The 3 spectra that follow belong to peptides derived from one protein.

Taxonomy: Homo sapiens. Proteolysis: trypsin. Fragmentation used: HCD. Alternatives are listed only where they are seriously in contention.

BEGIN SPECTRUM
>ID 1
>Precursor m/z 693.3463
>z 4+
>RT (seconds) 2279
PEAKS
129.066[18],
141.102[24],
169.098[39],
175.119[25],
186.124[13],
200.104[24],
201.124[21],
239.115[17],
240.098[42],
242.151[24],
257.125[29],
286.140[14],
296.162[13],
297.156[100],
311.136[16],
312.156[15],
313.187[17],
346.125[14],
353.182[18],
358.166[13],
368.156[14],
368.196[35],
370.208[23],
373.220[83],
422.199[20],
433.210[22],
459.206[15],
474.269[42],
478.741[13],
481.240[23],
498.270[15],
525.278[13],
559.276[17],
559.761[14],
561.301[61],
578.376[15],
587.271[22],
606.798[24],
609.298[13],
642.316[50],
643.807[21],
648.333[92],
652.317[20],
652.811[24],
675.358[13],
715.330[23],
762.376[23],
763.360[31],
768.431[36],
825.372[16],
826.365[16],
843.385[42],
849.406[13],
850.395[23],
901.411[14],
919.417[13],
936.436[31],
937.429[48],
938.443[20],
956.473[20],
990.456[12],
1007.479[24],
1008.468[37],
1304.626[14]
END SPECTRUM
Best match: ISEEQQQLQQALAPAQASSNSSTPTR - 0.99
What each peak is: [(141.102, "AP-CO internal"), (169.098, "AP internal"), (175.119, "y1"), (200.104, "QA internal"), (201.124, "b2"), (242.151, "QL internal"), (257.125, "QQ internal"), (286.140, "STP internal"), (297.156, "PAQ internal"), (312.156, "b3-H2O"), (313.187, "QAL internal"), (346.125, "SEE internal"), (368.196, "APAQ internal"), (370.208, "QQL internal"), (373.220, "y3"), (459.206, "b4"), (474.269, "y4"), (498.270, "QQQL internal"), (559.276, "a5"), (559.761, "y11-NH3(2+)"), (561.301, "y5"), (587.271, "b5"), (643.807, "y13-NH3(2+)"), (648.333, "y6"), (652.317, "y13(2+)"), (715.330, "b6"), (762.376, "y7"), (825.372, "b7-H2O"), (826.365, "b7-NH3"), (843.385, "b7"), (849.406, "y8"), (919.417, "y9-NH3"), (936.436, "y9"), (956.473, "b8"), (990.456, "y10-NH3"), (1007.479, "y10")]

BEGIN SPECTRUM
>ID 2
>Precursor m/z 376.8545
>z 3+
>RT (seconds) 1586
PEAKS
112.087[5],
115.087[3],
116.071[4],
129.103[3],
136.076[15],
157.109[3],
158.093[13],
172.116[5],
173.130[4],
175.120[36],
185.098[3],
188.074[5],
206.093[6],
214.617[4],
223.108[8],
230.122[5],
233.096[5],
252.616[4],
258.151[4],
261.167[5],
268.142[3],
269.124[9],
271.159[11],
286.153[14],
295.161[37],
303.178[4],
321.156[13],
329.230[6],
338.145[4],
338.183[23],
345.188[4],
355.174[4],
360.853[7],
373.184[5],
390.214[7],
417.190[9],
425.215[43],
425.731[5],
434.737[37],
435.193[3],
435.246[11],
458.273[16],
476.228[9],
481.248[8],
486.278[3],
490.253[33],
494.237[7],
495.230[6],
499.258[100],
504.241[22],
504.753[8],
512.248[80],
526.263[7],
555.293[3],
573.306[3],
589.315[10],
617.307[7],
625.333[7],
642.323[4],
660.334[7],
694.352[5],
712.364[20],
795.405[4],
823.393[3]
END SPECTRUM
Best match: MERSLSSYR - 0.99
What each peak is: [(112.087, "Imm-R-NH3"), (136.076, "Imm-Y"), (157.109, "y1-H2O"), (158.093, "y1-NH3"), (175.120, "y1"), (233.096, "a2"), (252.616, "b4(2+)"), (268.142, "ER-H2O internal"), (286.153, "ER internal"), (321.156, "y2-NH3"), (338.183, "y2"), (355.174, "ERS-H2O internal"), (373.184, "ERS internal"), (417.190, "b3"), (425.215, "y3"), (425.731, "y7-H2O(2+)"), (434.737, "y7(2+)"), (490.253, "y8-H2O(2+)"), (494.237, "y4-H2O"), (499.258, "y8(2+)"), (512.248, "y4"), (589.315, "a5"), (617.307, "b5"), (625.333, "y5"), (694.352, "y6-H2O"), (712.364, "y6")]

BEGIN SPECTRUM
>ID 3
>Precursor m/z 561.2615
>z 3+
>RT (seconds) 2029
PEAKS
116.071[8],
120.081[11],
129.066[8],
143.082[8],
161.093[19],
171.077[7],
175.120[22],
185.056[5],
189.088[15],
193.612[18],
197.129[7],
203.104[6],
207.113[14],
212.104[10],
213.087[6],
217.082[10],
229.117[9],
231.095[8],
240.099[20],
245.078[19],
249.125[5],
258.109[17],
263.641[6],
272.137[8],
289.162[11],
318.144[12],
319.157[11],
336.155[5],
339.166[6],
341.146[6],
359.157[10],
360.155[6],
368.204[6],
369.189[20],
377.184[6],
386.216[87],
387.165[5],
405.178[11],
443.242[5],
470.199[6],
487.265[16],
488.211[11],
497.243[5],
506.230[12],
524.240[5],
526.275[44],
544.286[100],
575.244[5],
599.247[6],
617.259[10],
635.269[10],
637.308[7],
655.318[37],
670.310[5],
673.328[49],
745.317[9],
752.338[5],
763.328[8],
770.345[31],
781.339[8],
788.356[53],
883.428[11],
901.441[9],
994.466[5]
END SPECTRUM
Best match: TSSFTEQLDEGTPNR - 0.99
What each peak is: [(120.081, "Imm-F"), (161.093, "a2"), (171.077, "b2-H2O"), (175.120, "y1"), (189.088, "b2"), (193.612, "y3(2+)"), (212.104, "PN internal"), (217.082, "DE-CO internal"), (229.117, "LD internal"), (245.078, "DE internal"), (249.125, "FT internal"), (258.109, "b3-H2O"), (263.641, "y5-H2O(2+)"), (272.137, "y2-NH3"), (289.162, "y2"), (318.144, "SFT-H2O internal"), (336.155, "SFT internal"), (341.146, "TEQ-H2O internal"), (359.157, "TEQ internal"), (368.204, "y3-H2O"), (369.189, "y3-NH3"), (386.216, "y3"), (405.178, "b4-H2O"), (487.265, "y4"), (506.230, "b5-H2O"), (524.240, "b5"), (526.275, "y5-H2O"), (544.286, "y5"), (635.269, "b6-H2O"), (655.318, "y6-H2O"), (673.328, "y6"), (763.328, "b7-H2O"), (770.345, "y7-H2O"), (781.339, "b7"), (788.356, "y7"), (883.428, "y8-H2O"), (901.441, "y8")]

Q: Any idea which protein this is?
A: Golgin subfamily A member 4 (GOLGA4, Q13439).